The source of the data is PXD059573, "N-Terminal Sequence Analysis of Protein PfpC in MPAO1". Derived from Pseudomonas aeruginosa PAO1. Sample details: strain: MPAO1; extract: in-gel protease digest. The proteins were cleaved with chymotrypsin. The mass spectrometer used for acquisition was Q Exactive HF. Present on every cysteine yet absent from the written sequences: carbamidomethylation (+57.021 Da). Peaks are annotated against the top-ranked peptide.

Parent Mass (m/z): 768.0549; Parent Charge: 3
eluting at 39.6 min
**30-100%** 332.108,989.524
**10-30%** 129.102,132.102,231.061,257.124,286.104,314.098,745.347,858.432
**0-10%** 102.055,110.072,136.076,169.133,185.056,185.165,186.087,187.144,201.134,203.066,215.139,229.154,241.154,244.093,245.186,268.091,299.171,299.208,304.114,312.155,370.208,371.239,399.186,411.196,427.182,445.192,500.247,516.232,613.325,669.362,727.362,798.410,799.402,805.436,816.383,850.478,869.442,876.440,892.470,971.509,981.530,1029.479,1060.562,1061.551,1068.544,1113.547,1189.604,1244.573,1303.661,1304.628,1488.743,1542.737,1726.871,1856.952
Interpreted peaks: y_1 +L (132.102); y_2 +L (245.186); y_7 (805.436); y_8 +S (892.470); y_9 +P (989.524); y_10 +A (1060.562); y_11 +E (1189.604); y_12 +N (1303.661); b_2 +DD (231.061); b_3 +T (332.108); b_4 +I (445.192); b_5 +A (516.232); b_11 (1113.547); b_20^2 (1029.479); y_9-H2O (971.509); b_3-H2O (314.098); b_4-H2O (427.182); a_2 (203.066); a_3 (304.114); internal-GQ (186.087); internal-TI-CO (187.144); internal-TI (215.139); internal-NE (244.093); internal-AGQ (257.124); internal-GQL (299.171); internal-LGK (299.208); internal-IAGQ (370.208); imm. E (102.055)
Plausible peptides:
- DDTIAGQLGKNEAPSSRTSELL (confidence 0.99)
Mods: none | Theoretical neutral mass: 2301.1448 Da | Precursor mass error: -0.9 ppm | Matched intensity: 62% | Cleavages seen: 12 of 21 | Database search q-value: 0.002 | Organism: Pseudomonas aeruginosa | Precursor neutral mass: 2301.143 Da